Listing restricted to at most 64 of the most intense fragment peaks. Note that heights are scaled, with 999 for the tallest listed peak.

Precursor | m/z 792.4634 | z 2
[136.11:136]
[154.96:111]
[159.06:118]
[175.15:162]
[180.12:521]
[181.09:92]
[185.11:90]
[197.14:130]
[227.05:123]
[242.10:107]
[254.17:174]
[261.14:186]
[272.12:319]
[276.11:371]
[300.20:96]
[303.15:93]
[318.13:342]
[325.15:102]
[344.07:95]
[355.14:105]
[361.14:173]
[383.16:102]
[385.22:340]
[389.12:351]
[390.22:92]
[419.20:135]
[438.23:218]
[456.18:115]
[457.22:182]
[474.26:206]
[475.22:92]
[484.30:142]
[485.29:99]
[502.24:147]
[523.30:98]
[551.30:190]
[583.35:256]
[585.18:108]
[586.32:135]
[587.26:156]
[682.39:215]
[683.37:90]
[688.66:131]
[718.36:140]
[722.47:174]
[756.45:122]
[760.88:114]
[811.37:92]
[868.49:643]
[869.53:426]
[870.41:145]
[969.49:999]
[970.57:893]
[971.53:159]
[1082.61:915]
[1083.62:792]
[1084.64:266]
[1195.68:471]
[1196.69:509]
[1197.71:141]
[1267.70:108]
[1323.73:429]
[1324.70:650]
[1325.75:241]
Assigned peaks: 969.49: y9; 1082.61: y10; 1083.62: y10 iso1; 868.49: y8; 1195.68: y11; 1323.73: y13; 869.53: y8 iso1; 389.12: b4; 318.13: b3; 385.22: y3; 272.12: y2; 583.35: y5; 682.39: y6; 474.26: a5; 261.14: b2; 254.17: y2-H2O; 361.14: a4; 175.15: y1; 587.26: a6; 502.24: b5; 484.30: y4; 390.22: b4 iso1; 811.37: y7; 683.37: y6 iso1
Ranked matches: {"LM[+15.9949]GALLTGEVVVLPR": "secure, 99%"}
Modified residues: oxidation on M2
Molecular formula: C71H126N18O20S
Precursor mass error: +0.4 ppm
Explained intensity: 52%
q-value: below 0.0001
From protein: Late competence development protein ComFB (Tery_1169, Q116P4)
Protein positions: 45-59
Stretches of unproven order: L1-M2

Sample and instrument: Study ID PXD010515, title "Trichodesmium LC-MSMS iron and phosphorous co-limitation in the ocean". Derived from Trichodesmium erythraeum IMS101. Conditions of this sample: strain: IMS101. Proteins were proteolysed with trypsin. Instrument of acquisition: Orbitrap Fusion. Expect fragment mass errors of up to 0.5 m/z.